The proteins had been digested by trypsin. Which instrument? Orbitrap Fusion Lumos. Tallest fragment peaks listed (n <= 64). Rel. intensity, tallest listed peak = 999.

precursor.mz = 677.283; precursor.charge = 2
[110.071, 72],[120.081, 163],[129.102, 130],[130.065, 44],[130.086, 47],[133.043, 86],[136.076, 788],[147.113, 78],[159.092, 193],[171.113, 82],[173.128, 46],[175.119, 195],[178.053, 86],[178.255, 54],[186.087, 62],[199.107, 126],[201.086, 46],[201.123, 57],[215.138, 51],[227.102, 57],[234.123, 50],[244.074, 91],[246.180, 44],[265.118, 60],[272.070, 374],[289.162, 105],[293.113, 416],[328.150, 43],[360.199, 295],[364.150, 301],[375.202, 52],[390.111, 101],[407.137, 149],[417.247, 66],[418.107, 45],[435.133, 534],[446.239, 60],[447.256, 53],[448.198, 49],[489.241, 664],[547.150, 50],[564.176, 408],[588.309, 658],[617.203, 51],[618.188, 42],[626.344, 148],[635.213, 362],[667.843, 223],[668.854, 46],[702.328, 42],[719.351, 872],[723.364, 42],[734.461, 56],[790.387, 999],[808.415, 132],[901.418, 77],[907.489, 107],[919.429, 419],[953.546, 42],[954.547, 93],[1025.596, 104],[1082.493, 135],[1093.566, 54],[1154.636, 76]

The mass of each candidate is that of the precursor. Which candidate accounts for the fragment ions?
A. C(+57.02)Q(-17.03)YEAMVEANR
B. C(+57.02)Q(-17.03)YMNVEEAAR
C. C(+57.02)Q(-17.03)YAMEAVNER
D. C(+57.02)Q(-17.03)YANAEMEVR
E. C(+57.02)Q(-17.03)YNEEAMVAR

Option A. b and y ions that find a matching peak: 13 for A, 6 for B, 6 for C, 5 for D and 5 for E.

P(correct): 90%
Peak identities:
ion	m/z
a1	133.043
immonium Y	136.076
y1	175.119
int(AN)	186.087
int(EA)	201.086
a2	244.074
int(YE-CO)	265.118
b2	272.070
y2	289.162
int(YE)	293.113
y3	360.199
int(YEA)	364.150
a3	407.137
b3-NH3	418.107
b3	435.133
y4	489.241
b4-NH3	547.150
b4	564.176
y5	588.309
b5-H2O	617.203
b5-NH3	618.188
b5	635.213
y6-NH3	702.328
y6	719.351
y7	790.387
y8-H2O	901.418
y8	919.429
y9	1082.493